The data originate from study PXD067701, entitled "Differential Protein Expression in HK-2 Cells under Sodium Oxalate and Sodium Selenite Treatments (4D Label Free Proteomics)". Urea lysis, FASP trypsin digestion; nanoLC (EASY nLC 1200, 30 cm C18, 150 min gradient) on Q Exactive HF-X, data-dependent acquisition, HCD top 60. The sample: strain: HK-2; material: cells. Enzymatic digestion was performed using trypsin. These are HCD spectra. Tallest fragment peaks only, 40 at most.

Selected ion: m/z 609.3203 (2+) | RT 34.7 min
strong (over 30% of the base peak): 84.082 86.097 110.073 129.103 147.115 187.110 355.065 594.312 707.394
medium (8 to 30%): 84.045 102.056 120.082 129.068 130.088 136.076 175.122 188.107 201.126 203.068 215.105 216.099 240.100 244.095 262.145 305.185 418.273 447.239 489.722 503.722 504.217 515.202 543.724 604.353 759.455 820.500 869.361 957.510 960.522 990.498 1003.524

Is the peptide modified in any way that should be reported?
No modification to report.

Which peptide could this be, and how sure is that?
EQDQLWIGTK, probability 99%

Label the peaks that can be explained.
147.115 [y1] | 305.185 [y3] | 418.273 [y4] | 604.353 [y5] | 960.522 [y8] | 129.103 [y1-H2O] | 130.088 [y1-NH3] | 240.100 [b2-H2O] | 102.056 [a1] | 84.045 [immonium E-H2O] | 84.082 [immonium K-NH3] | 86.097 [immonium L/I]

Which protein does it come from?
Ubiquitin domain-containing protein UBFD1 (UBFD1, O14562), residues 236 to 245.

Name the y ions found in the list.
y1, y3, y4, y5 and y8.

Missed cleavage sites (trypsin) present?
There are none.

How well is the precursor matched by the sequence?
m/z calculated: 609.3117. Resulting error: +14.2 ppm.